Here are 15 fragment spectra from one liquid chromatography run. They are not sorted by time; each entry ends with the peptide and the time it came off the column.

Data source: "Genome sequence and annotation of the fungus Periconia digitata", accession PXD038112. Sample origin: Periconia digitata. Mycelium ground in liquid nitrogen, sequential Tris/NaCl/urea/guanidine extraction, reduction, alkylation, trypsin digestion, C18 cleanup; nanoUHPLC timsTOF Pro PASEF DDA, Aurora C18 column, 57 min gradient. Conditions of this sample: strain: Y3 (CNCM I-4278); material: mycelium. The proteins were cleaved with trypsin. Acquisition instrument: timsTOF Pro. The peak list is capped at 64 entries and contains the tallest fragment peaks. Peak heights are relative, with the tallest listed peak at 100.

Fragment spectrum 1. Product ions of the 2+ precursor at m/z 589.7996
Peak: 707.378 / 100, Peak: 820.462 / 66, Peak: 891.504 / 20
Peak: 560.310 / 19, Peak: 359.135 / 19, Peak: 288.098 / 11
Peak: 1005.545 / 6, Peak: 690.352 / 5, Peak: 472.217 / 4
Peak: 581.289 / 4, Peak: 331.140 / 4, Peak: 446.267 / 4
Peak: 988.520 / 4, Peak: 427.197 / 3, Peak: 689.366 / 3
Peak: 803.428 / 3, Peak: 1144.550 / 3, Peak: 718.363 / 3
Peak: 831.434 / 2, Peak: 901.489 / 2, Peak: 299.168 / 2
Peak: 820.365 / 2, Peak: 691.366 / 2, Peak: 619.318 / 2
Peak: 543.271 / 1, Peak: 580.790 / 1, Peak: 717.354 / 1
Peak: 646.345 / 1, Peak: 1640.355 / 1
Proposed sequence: (+42.01)-MNALFNSALR, 99%
Peaks accounted for:
288.098 b2
299.168 NAL internal
331.140 a3
359.135 b3
446.267 y4
472.217 b4
560.310 y5
580.790 precursor-18^2+
581.289 precursor-17^2+
689.366 y6-18
690.352 y6-17
707.378 y6
803.428 y7-17
820.365 b7
820.462 y7
891.504 y8
988.520 y9-17
1005.545 y9
Elution time: 39.4 minutes

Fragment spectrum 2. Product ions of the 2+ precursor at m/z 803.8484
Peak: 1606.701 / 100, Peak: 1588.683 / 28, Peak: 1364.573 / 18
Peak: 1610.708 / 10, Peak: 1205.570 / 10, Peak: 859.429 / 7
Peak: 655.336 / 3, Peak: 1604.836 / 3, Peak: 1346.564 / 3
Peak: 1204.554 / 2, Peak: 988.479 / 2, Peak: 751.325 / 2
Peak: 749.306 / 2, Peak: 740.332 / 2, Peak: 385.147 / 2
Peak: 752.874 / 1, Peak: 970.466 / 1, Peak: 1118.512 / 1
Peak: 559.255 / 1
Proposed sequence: EIC(+57.02)SEEGFEEHLK, 99%
Peaks accounted for:
385.147 b3-18
559.255 y9^2+
655.336 y5
859.429 y7
970.466 y8-18
988.479 y8
1204.554 y10
1346.564 y11-18
1364.573 y11
1606.701 precursor
Elution time: 19.1 minutes

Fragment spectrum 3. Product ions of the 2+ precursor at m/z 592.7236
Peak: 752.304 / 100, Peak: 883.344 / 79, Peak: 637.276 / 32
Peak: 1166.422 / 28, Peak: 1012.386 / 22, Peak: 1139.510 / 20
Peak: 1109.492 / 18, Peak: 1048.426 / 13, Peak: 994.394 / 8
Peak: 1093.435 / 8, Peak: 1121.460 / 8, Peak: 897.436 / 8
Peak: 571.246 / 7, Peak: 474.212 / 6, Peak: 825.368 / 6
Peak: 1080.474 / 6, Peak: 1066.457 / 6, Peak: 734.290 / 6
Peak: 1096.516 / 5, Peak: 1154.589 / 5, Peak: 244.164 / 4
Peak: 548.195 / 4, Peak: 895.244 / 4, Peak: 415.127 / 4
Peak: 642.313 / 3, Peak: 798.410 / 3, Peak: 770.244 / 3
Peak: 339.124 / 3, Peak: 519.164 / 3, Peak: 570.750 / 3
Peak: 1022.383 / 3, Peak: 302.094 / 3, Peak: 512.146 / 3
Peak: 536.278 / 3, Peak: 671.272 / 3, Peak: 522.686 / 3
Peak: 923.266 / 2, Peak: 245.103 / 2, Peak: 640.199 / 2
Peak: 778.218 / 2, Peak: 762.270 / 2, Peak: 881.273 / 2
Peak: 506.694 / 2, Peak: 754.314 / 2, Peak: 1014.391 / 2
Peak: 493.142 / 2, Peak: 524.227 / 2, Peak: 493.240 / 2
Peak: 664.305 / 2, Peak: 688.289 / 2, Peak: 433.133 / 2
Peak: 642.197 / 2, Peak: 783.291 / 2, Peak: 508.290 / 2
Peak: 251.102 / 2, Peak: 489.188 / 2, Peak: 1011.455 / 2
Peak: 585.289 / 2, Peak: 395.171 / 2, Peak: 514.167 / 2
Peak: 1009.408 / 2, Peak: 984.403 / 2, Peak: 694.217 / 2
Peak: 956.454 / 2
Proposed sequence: GDEMDYDDPK, 99%
Peaks accounted for:
244.164 y2
302.094 b3
415.127 b4-18
433.133 b4
474.212 y4
506.694 y8^2+
637.276 y5
734.290 y6-18
752.304 y6
883.344 y7
923.266 b8-18
994.394 y8-18
1012.386 y8
Elution time: 12.7 minutes

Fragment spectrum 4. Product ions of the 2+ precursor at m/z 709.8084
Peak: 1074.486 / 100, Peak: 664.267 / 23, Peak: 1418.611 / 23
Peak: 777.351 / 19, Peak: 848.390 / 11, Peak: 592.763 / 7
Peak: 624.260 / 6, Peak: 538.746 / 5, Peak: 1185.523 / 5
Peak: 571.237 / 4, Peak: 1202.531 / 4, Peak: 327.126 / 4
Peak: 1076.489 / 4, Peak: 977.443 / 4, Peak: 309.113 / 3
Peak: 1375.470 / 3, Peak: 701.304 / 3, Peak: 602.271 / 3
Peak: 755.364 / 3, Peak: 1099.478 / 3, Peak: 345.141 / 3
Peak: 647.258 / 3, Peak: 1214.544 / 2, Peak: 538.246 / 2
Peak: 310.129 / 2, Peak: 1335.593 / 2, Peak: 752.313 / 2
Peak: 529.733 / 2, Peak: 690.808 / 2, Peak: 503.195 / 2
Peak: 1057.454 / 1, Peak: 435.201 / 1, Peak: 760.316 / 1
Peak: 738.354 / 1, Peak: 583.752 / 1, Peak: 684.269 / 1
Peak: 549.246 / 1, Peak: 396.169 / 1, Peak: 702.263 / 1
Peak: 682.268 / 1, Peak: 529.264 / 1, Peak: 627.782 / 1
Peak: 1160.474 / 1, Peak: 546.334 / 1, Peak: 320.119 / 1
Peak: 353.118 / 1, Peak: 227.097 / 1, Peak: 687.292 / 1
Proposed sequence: ESQPEALDNMER, 99%
Peaks accounted for:
327.126 b3-18
345.141 b3
435.201 y3
549.246 y4
571.237 b5
592.763 y10-18^2+
624.260 b6-18
647.258 y5-17
664.267 y5
701.304 precursor-17^2+
755.364 b7
760.316 y6-17
777.351 y6
848.390 y7
977.443 y8
1057.454 y9-17
1074.486 y9
1185.523 y10-17
1202.531 y10
1418.611 precursor
Elution time: 17.1 minutes

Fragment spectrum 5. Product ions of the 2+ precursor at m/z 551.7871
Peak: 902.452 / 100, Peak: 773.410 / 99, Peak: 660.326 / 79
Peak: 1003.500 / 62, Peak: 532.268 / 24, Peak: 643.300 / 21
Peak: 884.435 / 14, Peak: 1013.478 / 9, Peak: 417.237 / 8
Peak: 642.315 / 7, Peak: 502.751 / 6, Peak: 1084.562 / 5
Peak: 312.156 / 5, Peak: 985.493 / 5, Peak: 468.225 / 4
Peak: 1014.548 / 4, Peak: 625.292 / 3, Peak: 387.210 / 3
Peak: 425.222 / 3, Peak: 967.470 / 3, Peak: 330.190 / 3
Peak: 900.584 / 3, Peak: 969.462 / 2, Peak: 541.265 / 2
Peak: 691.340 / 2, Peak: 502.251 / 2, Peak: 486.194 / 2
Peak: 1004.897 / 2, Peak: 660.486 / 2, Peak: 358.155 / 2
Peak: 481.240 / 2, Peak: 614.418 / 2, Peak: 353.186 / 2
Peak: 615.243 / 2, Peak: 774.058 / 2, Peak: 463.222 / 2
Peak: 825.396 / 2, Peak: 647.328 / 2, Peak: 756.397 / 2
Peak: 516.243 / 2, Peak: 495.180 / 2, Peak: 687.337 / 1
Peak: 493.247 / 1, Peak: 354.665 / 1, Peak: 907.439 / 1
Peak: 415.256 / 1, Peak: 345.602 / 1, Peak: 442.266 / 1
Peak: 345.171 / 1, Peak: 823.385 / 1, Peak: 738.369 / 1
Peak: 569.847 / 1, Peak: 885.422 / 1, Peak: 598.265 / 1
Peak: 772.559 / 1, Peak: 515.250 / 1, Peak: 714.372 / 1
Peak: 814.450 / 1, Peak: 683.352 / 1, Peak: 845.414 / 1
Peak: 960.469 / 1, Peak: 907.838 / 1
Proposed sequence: VTELQDELR, 99%
Peaks accounted for:
312.156 b3-18
387.210 y6^2+
493.247 y8-18^2+
502.251 y8^2+
532.268 y4
642.315 y5-18
643.300 y5-17
660.326 y5
773.410 y6
884.435 y7-18
885.422 y7-17
902.452 y7
985.493 y8-18
1003.500 y8
Elution time: 19.5 minutes

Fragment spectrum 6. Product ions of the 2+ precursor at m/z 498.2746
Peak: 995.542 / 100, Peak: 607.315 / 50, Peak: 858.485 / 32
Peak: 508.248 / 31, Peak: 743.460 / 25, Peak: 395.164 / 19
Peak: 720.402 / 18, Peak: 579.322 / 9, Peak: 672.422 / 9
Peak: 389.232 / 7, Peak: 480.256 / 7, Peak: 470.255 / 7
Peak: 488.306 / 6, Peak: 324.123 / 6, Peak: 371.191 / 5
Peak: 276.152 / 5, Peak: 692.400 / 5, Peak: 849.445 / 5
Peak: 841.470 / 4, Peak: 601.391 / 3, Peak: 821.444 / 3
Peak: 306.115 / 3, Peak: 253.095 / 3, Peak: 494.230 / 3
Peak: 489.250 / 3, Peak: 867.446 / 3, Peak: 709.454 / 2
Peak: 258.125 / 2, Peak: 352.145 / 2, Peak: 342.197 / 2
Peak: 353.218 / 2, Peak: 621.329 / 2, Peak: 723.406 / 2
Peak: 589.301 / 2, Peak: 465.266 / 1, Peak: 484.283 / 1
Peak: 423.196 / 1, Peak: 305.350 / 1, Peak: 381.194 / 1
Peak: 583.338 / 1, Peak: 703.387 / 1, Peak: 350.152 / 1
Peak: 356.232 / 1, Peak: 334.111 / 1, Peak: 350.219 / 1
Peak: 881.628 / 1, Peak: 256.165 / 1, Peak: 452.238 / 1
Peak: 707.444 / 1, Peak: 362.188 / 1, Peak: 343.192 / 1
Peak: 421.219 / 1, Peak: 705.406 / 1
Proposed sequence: HDAAIVLEK, 99%
Peaks accounted for:
253.095 b2
256.165 AAI internal
276.152 y2
306.115 b3-18
324.123 b3
342.197 VLE internal
371.191 DAAI internal
389.232 y3
395.164 b4
480.256 a5
488.306 y4
508.248 b5
579.322 a6
589.301 b6-18
601.391 y5
607.315 b6
672.422 y6
692.400 a7
720.402 b7
743.460 y7
821.444 a8
841.470 y8-17
849.445 b8
858.485 y8
995.542 precursor
Elution time: 12.1 minutes

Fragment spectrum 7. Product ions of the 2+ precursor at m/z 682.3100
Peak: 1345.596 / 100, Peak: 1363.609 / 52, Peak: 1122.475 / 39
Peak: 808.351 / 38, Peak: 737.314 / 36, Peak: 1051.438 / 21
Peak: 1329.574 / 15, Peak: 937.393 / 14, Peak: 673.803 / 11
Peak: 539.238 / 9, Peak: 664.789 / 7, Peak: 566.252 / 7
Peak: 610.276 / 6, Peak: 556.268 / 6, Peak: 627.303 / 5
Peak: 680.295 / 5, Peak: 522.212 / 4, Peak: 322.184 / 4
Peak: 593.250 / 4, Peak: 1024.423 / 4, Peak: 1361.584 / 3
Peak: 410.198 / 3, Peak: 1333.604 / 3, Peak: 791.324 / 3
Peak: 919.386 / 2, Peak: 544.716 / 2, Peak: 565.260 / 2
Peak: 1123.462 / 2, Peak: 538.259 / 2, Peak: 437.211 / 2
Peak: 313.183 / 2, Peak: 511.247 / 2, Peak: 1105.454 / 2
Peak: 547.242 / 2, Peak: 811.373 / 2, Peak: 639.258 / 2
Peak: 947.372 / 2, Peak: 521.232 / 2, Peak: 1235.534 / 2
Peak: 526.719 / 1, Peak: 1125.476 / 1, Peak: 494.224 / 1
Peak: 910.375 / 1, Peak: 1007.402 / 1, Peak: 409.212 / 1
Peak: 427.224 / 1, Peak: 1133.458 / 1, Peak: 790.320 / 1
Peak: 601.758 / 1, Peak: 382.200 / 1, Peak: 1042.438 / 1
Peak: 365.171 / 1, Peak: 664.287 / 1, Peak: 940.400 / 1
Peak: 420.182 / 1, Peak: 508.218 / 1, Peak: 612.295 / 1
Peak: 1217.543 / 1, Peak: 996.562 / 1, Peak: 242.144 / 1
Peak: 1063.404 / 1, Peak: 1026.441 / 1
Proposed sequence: QLANEAGNEDFR, 99%
Peaks accounted for:
242.144 b2
313.183 b3
322.184 y2
409.212 b4-18
410.198 b4-17
420.182 y3-17
427.224 b4
437.211 y3
538.259 b5-18
539.238 b5-17
556.268 b5
566.252 y4
610.276 b6-17
627.303 b6
673.803 precursor-17^2+
680.295 y5
737.314 y6
791.324 y7-17
808.351 y7
910.375 b9-17
919.386 y8-18
937.393 y8
1024.423 b10-18
1042.438 b10
1051.438 y9
1105.454 y10-17
1122.475 y10
1217.543 y11-18
1363.609 precursor
Elution time: 14.5 minutes

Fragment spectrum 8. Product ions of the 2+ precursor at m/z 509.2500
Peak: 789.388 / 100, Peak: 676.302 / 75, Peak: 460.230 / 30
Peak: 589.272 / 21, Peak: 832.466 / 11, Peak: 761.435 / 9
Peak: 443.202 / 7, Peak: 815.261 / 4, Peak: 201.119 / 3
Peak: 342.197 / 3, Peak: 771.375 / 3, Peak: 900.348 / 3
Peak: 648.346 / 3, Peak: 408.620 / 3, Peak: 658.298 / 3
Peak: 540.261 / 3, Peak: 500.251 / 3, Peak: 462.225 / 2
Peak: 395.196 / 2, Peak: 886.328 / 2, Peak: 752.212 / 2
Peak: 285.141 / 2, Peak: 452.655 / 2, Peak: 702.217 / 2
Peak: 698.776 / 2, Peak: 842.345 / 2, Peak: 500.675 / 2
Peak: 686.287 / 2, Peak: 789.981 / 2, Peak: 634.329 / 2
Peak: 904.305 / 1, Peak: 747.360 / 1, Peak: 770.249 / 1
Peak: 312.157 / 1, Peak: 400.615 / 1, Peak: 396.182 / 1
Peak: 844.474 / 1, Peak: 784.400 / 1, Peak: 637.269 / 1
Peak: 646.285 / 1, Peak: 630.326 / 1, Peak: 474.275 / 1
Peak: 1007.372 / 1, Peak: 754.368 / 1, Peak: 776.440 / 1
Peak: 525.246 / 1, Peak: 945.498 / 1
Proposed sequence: DILSEPGMR, 99%
Peaks accounted for:
201.119 a2
342.197 b3
395.196 y7^2+
443.202 y4-17
460.230 y4
500.251 precursor-18^2+
540.261 b5-18
589.272 y5
658.298 y6-18
676.302 y6
771.375 y7-18
789.388 y7
Elution time: 23.9 minutes

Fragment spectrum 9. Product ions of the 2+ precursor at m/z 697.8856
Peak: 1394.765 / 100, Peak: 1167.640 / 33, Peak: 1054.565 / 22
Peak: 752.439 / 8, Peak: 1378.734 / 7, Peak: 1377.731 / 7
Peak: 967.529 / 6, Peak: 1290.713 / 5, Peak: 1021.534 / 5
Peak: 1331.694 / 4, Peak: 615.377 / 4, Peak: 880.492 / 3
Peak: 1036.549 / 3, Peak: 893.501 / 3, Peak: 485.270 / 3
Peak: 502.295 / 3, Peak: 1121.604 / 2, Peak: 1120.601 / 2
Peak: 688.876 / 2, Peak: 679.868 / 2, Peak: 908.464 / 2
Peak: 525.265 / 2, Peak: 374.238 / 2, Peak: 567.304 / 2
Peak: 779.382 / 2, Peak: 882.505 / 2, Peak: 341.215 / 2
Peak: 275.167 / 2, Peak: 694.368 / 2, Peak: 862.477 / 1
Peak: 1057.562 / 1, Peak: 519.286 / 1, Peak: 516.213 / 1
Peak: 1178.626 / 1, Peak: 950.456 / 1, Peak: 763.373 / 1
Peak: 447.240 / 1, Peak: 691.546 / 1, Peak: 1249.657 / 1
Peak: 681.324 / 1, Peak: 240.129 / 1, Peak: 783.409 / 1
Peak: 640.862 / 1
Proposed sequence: NIISSQHLQVQK, 99%
Peaks accounted for:
275.167 y2
341.215 b3
374.238 y3
447.240 b8^2+
485.270 y4-17
502.295 y4
615.377 y5
640.862 y11^2+
688.876 precursor-18^2+
752.439 y6
763.373 b7-17
880.492 y7
967.529 y8
1021.534 b9
1036.549 y9-18
1054.565 y9
1120.601 b10
1121.604 b10 M+1
1167.640 y10
1394.765 precursor
Elution time: 14.4 minutes

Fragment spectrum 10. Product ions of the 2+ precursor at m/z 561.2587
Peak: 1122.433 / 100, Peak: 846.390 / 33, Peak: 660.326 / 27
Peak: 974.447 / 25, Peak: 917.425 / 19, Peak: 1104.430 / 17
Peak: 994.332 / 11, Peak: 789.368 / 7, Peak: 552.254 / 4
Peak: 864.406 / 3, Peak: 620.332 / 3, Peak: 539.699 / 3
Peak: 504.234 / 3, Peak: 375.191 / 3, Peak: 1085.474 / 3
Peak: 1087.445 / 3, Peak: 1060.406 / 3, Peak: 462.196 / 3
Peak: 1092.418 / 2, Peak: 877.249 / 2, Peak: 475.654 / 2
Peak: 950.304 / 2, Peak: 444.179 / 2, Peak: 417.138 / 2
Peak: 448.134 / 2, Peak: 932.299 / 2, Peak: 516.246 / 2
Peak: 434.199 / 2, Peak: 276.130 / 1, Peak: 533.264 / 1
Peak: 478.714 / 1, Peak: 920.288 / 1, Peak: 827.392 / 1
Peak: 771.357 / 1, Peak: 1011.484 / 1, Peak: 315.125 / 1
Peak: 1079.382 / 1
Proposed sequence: FGAGEVGEAER, 99%
Peaks accounted for:
276.130 b3
315.125 GAGE internal
434.199 a5
462.196 b5
504.234 y4
552.254 precursor-18^2+
660.326 y6
771.357 y7-18
789.368 y7
846.390 y8
917.425 y9
974.447 y10
Elution time: 13.5 minutes

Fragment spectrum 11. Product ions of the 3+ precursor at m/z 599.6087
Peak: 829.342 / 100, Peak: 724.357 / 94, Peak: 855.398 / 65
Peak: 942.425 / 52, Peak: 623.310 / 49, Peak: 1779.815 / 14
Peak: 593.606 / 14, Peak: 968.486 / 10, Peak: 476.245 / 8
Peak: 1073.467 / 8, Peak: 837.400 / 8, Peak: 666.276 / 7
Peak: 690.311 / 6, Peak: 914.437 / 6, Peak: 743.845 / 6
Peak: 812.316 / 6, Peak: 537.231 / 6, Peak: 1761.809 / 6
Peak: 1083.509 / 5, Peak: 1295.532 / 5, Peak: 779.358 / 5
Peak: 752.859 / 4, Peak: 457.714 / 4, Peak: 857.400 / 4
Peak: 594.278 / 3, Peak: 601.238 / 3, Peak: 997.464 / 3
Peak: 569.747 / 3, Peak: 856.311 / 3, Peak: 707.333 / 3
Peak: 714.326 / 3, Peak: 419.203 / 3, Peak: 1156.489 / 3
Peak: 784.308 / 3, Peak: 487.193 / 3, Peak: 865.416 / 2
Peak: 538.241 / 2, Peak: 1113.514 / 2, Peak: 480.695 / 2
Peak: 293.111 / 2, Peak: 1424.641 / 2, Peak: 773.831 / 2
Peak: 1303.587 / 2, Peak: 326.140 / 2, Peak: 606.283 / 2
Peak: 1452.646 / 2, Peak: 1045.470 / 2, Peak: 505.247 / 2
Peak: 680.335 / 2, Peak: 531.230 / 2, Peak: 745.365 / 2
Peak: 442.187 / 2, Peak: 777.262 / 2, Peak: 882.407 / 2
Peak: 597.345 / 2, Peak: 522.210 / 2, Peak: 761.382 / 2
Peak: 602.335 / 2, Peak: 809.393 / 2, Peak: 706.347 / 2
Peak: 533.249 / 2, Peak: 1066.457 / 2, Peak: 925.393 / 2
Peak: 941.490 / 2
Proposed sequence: YEGHNIDIMTFNQSK, 99%
Peaks accounted for:
293.111 b2
419.203 y7-18^2+
476.245 y4
487.193 b4
533.249 y9-18^2+
537.231 b9^2+
593.606 precursor-18^3+
601.238 b5
606.283 y5-17
623.310 y5
706.347 y6-18
707.333 y6-17
724.357 y6
752.859 y13^2+
773.831 b13-17^2+
812.316 b7-17
829.342 b7
855.398 y7
914.437 a8
925.393 b8-17
942.425 b8
968.486 y8
1045.470 a9
1073.467 b9
1083.509 y9
1156.489 b10-18
Elution time: 25.4 minutes

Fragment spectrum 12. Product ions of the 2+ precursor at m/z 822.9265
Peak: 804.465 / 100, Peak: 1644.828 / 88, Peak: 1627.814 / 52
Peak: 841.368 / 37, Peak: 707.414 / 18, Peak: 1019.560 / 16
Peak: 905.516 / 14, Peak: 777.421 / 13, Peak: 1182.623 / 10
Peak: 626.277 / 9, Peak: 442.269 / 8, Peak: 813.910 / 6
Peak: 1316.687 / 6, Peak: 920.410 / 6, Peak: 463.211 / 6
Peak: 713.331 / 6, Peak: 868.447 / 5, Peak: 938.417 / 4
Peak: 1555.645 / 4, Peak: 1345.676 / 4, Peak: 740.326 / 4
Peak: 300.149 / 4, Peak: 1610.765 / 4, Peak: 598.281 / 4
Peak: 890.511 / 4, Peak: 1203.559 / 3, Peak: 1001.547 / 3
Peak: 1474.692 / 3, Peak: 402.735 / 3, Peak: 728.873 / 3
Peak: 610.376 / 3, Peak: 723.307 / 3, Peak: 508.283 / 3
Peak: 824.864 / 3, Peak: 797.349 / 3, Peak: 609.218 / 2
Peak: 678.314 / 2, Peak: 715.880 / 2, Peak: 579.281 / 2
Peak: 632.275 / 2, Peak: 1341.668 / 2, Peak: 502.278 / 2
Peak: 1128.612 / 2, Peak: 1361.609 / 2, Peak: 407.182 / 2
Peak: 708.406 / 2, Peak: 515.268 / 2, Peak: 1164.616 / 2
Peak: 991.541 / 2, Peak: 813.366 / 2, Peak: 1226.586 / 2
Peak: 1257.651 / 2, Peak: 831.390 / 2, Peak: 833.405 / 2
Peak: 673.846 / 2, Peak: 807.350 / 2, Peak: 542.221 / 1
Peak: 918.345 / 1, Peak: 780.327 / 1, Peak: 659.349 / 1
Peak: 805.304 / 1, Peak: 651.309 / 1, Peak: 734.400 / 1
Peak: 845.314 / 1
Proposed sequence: GLEYYNTPPPAPAVR, 90%
Peaks accounted for:
300.149 b3
402.735 y8^2+
442.269 y4
463.211 b4
542.221 YYNT internal
598.281 a5
626.277 b5
707.414 y7
723.307 b6-17
728.873 y13-18^2+
740.326 b6
804.465 y8
813.366 a7
813.910 precursor-18^2+
841.368 b7
905.516 y9
920.410 b8-18
938.417 b8
1001.547 y10-18
1019.560 y10
1164.616 y11-18
1182.623 y11
1203.559 b11
1345.676 y12
1474.692 y13
1644.828 precursor
Elution time: 25.9 minutes

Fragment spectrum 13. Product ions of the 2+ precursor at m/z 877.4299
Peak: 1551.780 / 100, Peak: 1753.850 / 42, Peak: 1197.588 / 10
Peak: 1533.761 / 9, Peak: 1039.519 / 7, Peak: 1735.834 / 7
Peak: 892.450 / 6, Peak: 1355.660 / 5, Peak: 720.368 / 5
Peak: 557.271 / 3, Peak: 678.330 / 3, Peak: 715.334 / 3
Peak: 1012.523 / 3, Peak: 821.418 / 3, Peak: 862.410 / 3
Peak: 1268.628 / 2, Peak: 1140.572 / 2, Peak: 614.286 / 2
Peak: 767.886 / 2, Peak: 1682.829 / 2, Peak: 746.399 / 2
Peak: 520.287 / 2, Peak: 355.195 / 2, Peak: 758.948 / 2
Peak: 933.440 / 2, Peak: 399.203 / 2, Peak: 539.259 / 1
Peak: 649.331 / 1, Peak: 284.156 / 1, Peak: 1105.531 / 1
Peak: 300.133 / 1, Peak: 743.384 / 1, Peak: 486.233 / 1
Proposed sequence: AMPVSAGTFATAEITMR, 99%
Peaks accounted for:
300.133 b3
355.195 PVSA internal
399.203 b4
486.233 b5
520.287 y4
539.259 b6-18
557.271 b6
614.286 b7
649.331 y5
678.330 y13^2+
715.334 b8
720.368 y6
767.886 y15-17^2+
821.418 y7
862.410 b9
892.450 y8
933.440 b10
1039.519 y9
1105.531 b12
1140.572 y10
1197.588 y11
1268.628 y12
1355.660 y13
1533.761 y15-18
1551.780 y15
1682.829 y16
1753.850 precursor
Elution time: 32.8 minutes

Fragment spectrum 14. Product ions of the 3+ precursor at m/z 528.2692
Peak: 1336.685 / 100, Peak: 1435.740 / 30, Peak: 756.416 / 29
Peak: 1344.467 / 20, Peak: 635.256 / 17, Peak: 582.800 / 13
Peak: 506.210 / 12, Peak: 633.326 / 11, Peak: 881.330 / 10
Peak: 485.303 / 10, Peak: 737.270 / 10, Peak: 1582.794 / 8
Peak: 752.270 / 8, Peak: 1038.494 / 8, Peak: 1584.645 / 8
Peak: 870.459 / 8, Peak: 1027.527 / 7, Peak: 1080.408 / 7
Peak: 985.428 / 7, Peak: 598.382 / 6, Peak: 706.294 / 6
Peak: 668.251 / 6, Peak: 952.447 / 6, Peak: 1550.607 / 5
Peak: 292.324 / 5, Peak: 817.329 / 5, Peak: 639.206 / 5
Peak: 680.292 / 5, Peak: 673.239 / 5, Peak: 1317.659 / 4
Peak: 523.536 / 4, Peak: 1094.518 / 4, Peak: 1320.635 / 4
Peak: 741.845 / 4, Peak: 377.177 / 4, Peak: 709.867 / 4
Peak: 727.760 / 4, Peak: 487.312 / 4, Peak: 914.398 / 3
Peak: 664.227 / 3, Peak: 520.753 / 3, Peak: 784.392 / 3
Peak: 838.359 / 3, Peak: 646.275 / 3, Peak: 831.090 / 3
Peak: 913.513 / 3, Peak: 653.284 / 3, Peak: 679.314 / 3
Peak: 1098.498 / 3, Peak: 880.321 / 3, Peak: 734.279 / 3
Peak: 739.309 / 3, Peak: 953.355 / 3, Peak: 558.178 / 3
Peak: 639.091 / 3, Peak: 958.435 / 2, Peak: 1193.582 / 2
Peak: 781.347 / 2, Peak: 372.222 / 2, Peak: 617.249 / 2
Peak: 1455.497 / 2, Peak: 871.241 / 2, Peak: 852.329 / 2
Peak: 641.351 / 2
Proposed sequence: FVATHDQDALLGAPK, 99%
Peaks accounted for:
372.222 y4
485.303 y5
582.800 y11^2+
598.382 y6
633.326 y12^2+
709.867 b14-18^2+
781.347 b7-18
914.398 b8
985.428 b9
1027.527 y10
1098.498 b10
1193.582 b11-18
1336.685 y13
1435.740 y14
Elution time: 20.7 minutes

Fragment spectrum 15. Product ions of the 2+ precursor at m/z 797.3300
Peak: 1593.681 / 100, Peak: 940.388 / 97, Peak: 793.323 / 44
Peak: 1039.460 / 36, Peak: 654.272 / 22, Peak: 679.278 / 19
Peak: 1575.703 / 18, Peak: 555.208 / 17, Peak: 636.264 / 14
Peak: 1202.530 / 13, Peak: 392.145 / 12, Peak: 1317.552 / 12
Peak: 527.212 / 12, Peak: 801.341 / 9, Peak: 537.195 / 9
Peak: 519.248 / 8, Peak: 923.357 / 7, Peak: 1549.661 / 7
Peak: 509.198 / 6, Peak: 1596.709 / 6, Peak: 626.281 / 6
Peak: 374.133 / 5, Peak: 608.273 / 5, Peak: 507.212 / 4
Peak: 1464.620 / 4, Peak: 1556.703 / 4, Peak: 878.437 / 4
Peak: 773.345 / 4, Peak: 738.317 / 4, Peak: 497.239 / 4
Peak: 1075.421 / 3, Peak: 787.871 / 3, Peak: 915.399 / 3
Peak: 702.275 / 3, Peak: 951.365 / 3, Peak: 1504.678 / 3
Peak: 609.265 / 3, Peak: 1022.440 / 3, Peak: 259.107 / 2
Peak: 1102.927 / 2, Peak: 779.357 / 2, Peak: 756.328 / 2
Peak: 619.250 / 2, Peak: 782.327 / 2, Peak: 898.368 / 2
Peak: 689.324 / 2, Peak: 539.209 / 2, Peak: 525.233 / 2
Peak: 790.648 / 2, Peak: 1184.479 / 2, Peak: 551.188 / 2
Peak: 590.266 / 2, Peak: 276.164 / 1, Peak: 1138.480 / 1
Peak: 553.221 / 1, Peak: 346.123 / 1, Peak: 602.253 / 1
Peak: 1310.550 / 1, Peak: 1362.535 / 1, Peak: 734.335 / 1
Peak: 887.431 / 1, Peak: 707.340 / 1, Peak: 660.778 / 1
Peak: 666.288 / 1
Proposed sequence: EFDYVFNC(+57.02)GGETR, 99%
Peaks accounted for:
259.107 b2-18
276.164 y2
374.133 b3-18
392.145 b3
519.248 y5
525.233 FDYV internal
527.212 a4
537.195 b4-18
555.208 b4
626.281 a5
636.264 b5-18
654.272 b5
679.278 y6
773.345 a6
793.323 y7
801.341 b6
898.368 b7-17
915.399 b7
923.357 y8-17
940.388 y8
1022.440 y9-17
1039.460 y9
1075.421 b8
1202.530 y10
1317.552 y11
1464.620 y12
Elution time: 29.6 minutes